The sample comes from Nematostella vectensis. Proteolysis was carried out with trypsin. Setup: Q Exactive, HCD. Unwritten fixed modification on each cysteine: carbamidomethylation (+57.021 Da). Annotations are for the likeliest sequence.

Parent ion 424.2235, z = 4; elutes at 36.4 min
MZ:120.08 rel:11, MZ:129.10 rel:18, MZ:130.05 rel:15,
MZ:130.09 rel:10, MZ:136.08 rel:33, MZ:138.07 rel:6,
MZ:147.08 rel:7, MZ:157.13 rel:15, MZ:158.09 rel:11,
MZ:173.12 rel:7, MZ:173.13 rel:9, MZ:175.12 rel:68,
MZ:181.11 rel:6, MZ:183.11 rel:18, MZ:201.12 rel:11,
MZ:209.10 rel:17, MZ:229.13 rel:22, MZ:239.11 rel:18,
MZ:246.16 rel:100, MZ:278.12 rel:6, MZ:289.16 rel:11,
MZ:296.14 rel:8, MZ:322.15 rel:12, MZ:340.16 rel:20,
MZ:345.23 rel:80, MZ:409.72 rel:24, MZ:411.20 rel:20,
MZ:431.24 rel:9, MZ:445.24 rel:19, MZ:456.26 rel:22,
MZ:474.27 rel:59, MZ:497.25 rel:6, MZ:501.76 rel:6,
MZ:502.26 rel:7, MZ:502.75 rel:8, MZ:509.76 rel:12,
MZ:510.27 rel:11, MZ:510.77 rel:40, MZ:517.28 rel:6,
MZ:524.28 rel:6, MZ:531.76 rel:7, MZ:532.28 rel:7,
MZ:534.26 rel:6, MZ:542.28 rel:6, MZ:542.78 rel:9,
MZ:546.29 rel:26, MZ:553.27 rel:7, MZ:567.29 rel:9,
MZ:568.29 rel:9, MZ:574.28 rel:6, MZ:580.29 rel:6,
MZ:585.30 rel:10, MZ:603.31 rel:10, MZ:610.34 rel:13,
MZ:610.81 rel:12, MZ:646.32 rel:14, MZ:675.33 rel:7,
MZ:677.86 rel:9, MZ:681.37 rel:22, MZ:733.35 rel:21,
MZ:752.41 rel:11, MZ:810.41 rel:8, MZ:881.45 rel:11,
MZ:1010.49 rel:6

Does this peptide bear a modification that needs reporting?
No modifications to list.

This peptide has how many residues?
Its length is 16 residues.

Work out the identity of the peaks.
175.12 is y1 +R, 246.16 is y2 +A, 345.23 is y3 +V, 173.12 is y3++, 474.27 is y4 +E, 603.31 is y5 +E, 677.86 is y13++, 340.16 is b3 +TTH, 411.20 is b4 +A, 524.28 is b5 +L, 510.77 is b10++, 546.29 is b11++ +A, 610.81 is b12++ +E, 675.33 is b13++ +E, 158.09 is y1-NH3, 229.13 is y2-NH3, 456.26 is y4-H2O, 585.30 is y5-H2O, 322.15 is b3-H2O, 501.76 is b10-H2O++, 502.26 is b10-NH3++, 181.11 is int. HA-CO, 209.10 is int. HA, 239.11 is int. TH

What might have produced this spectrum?
1. TTHALGRPGEAEEVAR: near certain

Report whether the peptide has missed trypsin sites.
It has none.

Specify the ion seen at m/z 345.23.
That peak, m/z 345.23, is y3: the last 3 residues (VAR), charge 1+.